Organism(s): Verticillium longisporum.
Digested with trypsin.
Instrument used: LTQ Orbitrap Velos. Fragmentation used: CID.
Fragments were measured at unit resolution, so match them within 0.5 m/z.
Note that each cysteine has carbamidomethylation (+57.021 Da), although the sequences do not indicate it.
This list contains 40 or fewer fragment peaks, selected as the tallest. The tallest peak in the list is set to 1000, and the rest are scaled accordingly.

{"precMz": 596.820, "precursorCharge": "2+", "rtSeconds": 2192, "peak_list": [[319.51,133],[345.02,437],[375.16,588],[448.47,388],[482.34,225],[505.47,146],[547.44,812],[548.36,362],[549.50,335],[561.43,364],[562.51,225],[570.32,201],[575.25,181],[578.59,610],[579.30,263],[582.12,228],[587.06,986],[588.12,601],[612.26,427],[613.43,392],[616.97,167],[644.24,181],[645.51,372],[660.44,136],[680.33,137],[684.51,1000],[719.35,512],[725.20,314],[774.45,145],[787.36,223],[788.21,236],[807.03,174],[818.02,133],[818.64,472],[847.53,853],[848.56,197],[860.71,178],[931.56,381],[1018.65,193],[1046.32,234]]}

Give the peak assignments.
y7 (719.35), y8 +V (818.64), y9 +I (931.56), b3 +NFI (375.16), b6 +VIG (644.24), b8 +SE (860.71), b10 +AS (1018.65), b5-NH3 (570.32)

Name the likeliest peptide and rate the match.
- NFIVIGSEASR (high, 99%)

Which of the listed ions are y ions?
y7, y8 and y9.